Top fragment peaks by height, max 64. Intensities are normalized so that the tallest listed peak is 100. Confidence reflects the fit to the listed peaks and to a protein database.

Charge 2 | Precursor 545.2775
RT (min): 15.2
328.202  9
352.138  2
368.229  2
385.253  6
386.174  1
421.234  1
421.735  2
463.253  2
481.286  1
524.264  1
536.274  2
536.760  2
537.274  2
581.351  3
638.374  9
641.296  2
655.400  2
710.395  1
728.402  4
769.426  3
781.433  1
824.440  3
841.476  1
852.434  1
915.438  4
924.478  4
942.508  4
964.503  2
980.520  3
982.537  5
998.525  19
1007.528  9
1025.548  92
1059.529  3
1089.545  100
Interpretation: M[+15.9949]TADGGRPLR
ID confidence: 99%
Lower-ranked matches: none found
Modified residues: oxidation on M1 | Molecular formula: C43H76N16O15S | Monoisotopic mass: 1088.5397 Da | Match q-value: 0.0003 | Protein: N-succinylglutamate 5-semialdehyde dehydrogenase 1 (astD1, Q9AAL5) | Protein positions: 326-335 | Taxon: Caulobacter vibrioides
Peak assignments:
mz,ion
1089.545,precursor+
638.374,y6-NH3+
328.202,y6++
385.253,y3+
915.438,b9+
942.508,y9+
824.440,y8-NH3+
581.351,y5-NH3+
536.760,precursor-NH3++
368.229,y3-NH3+
655.400,y6+
536.274,precursor-H2O++
463.253,y9-NH3++
641.296,b7-CH4SO+
421.234,y8++
841.476,y8+

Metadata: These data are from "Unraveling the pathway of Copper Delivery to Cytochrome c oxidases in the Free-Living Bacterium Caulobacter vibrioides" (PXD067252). The sample under study is from Caulobacter vibrioides NA1000. Conditions of this sample: strain: NA1000; material: whole cells. Cleaved with trypsin. The instrument was timsTOF Pro.